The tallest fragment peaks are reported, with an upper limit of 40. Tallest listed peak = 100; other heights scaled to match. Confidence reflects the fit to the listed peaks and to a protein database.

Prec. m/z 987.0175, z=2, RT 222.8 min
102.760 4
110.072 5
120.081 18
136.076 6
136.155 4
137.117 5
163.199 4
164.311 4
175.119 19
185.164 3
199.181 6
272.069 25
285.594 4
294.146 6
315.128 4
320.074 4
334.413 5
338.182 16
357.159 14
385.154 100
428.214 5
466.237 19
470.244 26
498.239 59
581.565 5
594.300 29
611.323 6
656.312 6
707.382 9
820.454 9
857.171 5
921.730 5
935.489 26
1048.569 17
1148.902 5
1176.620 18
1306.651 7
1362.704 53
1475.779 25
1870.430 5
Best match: [Gln->pyro-Glu]-QC[Carbamidomethyl]LILGEQIDLLQQYR
Match probability: 0.99
Could also be: none close
Modifications: cyclisation to pyroglutamate on the N-terminus and carbamidomethylation on C2
Elemental formula: C87H141N23O27S
Calculated monoisotopic mass: 1972.0088 Da
Mass error: +5.9 ppm
Share of listed intensity explained: 81%
Cleavages seen: 13 of 15
Protein match: Structural maintenance of chromosomes flexible hinge domain-containing protein 1 (SMCHD1, A6NHR9)
Position in protein: 1898-1913
Species: Homo sapiens
Observed mass: 1972.020 Da
Residues the ladder does not order: Q1-C2, G6-E7
Peaks accounted for:
102.760 4 ?
110.072 5 ?
120.081 18 ?
136.076 6 imm. Y
136.155 4 ?
137.117 5 ?
163.199 4 ?
164.311 4 ?
175.119 19 y1
185.164 3 ?
199.181 6 ?
272.069 25 b2
285.594 4 ?
294.146 6 ?
315.128 4 GEQ internal
320.074 4 ?
334.413 5 ?
338.182 16 y2
357.159 14 a3
385.154 100 b3
428.214 5 LGEQ internal
466.237 19 y3
470.244 26 a4
498.239 59 b4
581.565 5 ?
594.300 29 y4
611.323 6 b5
656.312 6 ?
707.382 9 y5
820.454 9 y6
857.171 5 ?
921.730 5 ?
935.489 26 y7
1048.569 17 y8
1148.902 5 ?
1176.620 18 y9
1306.651 7 ?
1362.704 53 y11
1475.779 25 y12
1870.430 5 ?

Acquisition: The biological source of the sample is Homo sapiens. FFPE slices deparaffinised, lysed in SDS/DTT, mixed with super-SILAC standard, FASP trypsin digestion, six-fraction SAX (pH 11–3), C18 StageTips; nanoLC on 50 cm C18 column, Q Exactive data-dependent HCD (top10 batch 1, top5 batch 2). The sample: material: formalin-fixed paraffin-embedded tumor tissue; clinical group: diffuse large B-cell lymphoma; mixed: patient tumor and super-SILAC cell line standard; extract: tryptic peptides, strong anion exchange fractionation. The protein sample was treated with trypsin for digestion. Method used for fragmentation: HCD.